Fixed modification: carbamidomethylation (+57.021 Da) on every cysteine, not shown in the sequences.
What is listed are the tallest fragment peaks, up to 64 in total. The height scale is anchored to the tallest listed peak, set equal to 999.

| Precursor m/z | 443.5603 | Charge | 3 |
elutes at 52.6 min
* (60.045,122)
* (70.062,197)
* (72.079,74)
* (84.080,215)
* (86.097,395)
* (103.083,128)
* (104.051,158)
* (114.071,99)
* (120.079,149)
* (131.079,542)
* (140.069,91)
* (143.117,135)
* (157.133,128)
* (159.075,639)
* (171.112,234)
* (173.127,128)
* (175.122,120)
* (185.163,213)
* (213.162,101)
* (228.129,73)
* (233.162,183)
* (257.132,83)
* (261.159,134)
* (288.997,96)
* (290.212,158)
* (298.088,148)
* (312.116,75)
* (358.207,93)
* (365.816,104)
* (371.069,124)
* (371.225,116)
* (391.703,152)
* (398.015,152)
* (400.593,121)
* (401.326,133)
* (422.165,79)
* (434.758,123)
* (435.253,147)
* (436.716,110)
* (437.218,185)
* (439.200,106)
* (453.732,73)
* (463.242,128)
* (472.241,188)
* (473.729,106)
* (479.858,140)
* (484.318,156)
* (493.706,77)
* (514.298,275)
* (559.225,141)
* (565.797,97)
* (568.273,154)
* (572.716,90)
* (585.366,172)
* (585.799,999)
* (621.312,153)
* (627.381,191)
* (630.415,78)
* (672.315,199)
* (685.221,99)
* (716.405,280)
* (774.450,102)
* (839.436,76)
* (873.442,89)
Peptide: SAGGLASILHCDK (99%)
Modifications: only the fixed ones; Chemical formula: C55H93N17O19S; Calculated monoisotopic mass: 1327.6554 Da; Protein match: Pectin acetylesterase (L484_021346, W9SIN9); Neutral mass: 1327.659 Da; Specificity: one end was not made by the enzyme
Fragment ions: 60.045 is a1, 84.080 is immonium K-NH3, 86.097 is immonium L/I, 131.079 is a2, 159.075 is b2, 422.165 is y3, 436.716 is y7^2, 472.241 is y8^2, 559.225 is y4, 585.799 is y11^2, 621.312 is y12^2, 672.315 is y5

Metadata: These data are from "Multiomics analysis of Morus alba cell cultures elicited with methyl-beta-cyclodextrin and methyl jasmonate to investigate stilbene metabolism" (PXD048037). The sample is from Morus alba. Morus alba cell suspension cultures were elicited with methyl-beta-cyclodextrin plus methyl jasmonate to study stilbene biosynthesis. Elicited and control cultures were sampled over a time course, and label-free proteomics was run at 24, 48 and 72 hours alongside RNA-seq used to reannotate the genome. Sample details: material: suspension culture cells; extract: total protein, phenol extraction, tryptic digest. The peptides result from digestion with trypsin. Recorded with CID fragmentation (instrument: 6550 iFunnel Q-TOF LC/MS).